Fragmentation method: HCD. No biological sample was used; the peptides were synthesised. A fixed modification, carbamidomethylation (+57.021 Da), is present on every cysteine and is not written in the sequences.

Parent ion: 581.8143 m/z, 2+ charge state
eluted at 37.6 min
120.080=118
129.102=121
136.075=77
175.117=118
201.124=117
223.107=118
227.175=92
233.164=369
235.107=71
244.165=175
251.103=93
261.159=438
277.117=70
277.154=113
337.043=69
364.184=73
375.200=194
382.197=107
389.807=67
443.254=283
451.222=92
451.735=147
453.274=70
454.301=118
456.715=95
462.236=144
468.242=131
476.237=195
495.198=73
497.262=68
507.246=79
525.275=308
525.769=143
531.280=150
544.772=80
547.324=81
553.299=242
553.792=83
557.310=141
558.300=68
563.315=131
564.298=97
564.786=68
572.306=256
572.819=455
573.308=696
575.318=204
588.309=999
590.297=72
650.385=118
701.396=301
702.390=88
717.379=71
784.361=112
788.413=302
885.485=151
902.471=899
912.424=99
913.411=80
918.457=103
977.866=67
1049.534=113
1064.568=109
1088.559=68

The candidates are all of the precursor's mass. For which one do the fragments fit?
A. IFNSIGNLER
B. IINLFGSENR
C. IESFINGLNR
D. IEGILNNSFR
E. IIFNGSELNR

A (IFNSIGNLER). How many b and y ions match? 13 for A, 5 for B, 4 for C, 3 for D and 5 for E.

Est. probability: 0.99
What each peak is: 120.08: imm F; 175.12: y1; 201.12: int. SI; 233.16: a2; 261.16: b2; 375.20: b3; 451.74: y8++; 462.24: b4; 525.28: y9++; 531.28: y4; 547.32: a5; 557.31: b5-H2O; 558.30: b5-NH3; 572.82: precursor-H2O++; 573.31: precursor-NH3++; 575.32: b5; 588.31: y5; 701.40: y6; 788.41: y7; 902.47: y8; 1049.53: y9